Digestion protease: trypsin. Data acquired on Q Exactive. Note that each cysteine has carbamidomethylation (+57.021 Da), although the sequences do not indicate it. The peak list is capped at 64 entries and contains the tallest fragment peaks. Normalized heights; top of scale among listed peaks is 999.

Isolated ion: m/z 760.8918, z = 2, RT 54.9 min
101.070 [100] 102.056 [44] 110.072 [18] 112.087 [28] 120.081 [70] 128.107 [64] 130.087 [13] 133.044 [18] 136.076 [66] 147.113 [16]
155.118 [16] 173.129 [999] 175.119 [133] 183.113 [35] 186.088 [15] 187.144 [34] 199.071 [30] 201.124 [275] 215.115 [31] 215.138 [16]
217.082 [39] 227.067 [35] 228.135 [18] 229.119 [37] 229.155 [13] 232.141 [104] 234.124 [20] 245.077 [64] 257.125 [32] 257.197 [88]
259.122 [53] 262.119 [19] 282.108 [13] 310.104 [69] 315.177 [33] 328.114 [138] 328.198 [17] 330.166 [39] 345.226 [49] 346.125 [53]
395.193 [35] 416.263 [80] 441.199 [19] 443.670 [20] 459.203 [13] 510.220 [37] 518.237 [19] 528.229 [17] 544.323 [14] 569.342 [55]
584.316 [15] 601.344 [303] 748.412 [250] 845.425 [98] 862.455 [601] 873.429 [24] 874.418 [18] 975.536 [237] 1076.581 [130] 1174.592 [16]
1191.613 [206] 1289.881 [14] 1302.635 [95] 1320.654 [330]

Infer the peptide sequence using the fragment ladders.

For the precursor at m/z 760.8918 in charge state 2+, the neutral mass is 1519.769 Da.

y ions in order from the C-terminus, measured from water plus a proton (19.018):
y1 175.119: +156.101 = R
y2 232.141: +57.022 = G
y3 345.226: +113.085 = L/I
y4 416.263: +71.037 = A
y5 544.323: +128.060 = Q
y6 601.344: +57.021 = G
y7 748.412: +147.068 = F
y8 862.455: +114.043 = N
y9 975.536: +113.081 = L/I
y10 1076.581: +101.045 = T
y11 1191.613: +115.032 = D
y12 1320.654: +129.041 = E
MH+ exceeds the last y ion by 200.12, corresponding to perhaps L/I + S, or T + V (order unknown)

With a proton (1.007) as the starting point, the b ladder from the N-terminus reads:
b2 201.124: +200.117 = perhaps L/I + S, or T + V (order unknown)
b3 330.166: +129.042 = E

Putting the steps together: {200.117}EDTLNFGQALGR. This is not a full sequence. I and L are not distinguished.

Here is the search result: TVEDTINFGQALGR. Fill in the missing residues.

200.117 = TV (calculated 200.116)
Peptide mass: 1519.763 Da (calculated).

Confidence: 99%
Marked peaks: {"173.129": "a_2", "862.455": "y_8", "1320.654": "y_12", "601.344": "y_6", "201.124": "b_2", "748.412": "y_7", "975.536": "y_9", "1191.613": "y_11", "328.114": "int EDT-H2O", "175.119": "y_1", "1076.581": "y_10", "232.141": "y_2", "101.070": "Q immonium", "845.425": "y_8-NH3", "1302.635": "y_12-H2O", "416.263": "y_4", "120.081": "F immonium", "245.077": "int ED", "346.125": "int EDT", "345.226": "y_3", "102.056": "E immonium", "330.166": "b_3", "217.082": "int DT", "229.119": "int VE", "227.067": "int ED-H2O", "183.113": "b_2-H2O", "187.144": "int TI-CO", "257.125": "int GQA", "215.115": "y_2-NH3", "199.071": "int DT-H2O", "112.087": "R-NH3 immonium", "234.124": "int NF-CO", "262.119": "int NF", "228.135": "int IN", "328.198": "y_3-NH3", "528.229": "b_5-H2O", "1174.592": "y_11-NH3", "215.138": "int TI", "584.316": "y_6-NH3", "186.088": "int GQ", "544.323": "y_5"}